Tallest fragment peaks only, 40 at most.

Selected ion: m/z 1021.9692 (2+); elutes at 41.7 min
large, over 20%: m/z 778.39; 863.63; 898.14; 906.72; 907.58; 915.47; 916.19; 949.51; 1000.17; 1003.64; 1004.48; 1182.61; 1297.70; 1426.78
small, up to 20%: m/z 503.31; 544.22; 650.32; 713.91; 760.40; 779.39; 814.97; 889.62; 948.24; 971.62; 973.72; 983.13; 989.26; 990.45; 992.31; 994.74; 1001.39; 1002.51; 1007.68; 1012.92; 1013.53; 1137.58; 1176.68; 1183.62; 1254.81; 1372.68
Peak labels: 906.72 y(15)++ or y(7), 863.63 y(14)++, 778.39 y(6), 1182.61 y(9), 898.14 y(15)-H2O++, 1297.70 y(10), 1426.78 y(11), 1012.92 precursor-H2O++, 1183.62 y(9) iso1, 713.91 y(11)++, 650.32 y(5), 814.97 y(13)++, 971.62 y(16)++, 779.39 y(6) iso1, 503.31 y(4), 1137.58 b(10), 760.40 y(6)-H2O
Leading candidate: TESPSDEDYIKQFQEAR [confident]
Formula: C87H131N23O34
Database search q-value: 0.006
From protein: Isthmin-1 (Ism1, A2ATD1)
Protein's organism: Mus musculus
Measured neutral mass: 2041.924 Da
Peptide ends: one end was not made by the enzyme
Residues the ladder does not order: E2-S3, S5-D6, Y9-I10, Q14-R17

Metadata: Sample species: Mus musculus. Recorded for this sample: material: purified recombinant protein (ISM1-His); genotype: recombinant His-tagged Ism1; method: LC-MS, 6220 time-of-flight. Proteins were cut into peptides with trypsin. The experiment used CID for fragmentation. The fragment scans are low resolution (about ±0.5 m/z).